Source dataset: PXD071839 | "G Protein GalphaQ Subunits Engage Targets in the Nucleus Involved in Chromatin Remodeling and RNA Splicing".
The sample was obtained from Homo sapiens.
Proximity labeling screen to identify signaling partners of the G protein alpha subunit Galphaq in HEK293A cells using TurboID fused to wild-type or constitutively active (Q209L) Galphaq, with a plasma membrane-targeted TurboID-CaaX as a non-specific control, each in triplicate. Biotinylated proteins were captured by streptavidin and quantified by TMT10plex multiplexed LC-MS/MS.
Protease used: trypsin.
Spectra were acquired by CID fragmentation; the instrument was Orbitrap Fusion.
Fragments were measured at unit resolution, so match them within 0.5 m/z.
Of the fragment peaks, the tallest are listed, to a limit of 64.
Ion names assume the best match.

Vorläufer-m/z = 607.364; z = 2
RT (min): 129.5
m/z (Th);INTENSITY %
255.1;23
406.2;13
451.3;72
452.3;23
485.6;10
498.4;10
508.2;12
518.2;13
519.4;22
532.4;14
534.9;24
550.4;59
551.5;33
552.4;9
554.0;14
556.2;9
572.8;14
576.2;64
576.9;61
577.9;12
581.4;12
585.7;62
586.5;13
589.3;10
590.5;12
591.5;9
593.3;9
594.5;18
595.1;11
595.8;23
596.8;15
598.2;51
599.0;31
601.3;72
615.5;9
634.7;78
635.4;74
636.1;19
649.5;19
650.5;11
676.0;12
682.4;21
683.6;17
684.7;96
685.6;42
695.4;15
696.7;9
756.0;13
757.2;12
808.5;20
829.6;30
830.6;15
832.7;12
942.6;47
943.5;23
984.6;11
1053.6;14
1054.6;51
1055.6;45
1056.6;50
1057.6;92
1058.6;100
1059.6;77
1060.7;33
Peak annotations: 532.4 [y_4], 695.4 [y_5 +Y], 808.5 [y_6 +L], 406.2 [b_1 +(tmtpro)-T], 519.4 [b_2 +L], 682.4 [b_3 +Y], 829.6 [b_4 +F], 942.6 [b_5 +L], 255.1 [y_2-NH3], 598.2 [p-H2O^2+], 830.6 [b_4 isotope], 943.5 [b_5 isotope]
Best match: (tmtpro)-TLYFLPR (very likely, 90%)
Modified residues: a TMTpro tag on the N-terminus | Molecular formula: C53[13C]7H93N11[15N]2O13 | Matched intensity: 15% | Backbone bonds with an ion: 5 of 6 | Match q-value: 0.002 | Source protein: DNA polymerase alpha catalytic subunit (POLA1, P09884) | Residues: 386-392 | Organism: Homo sapiens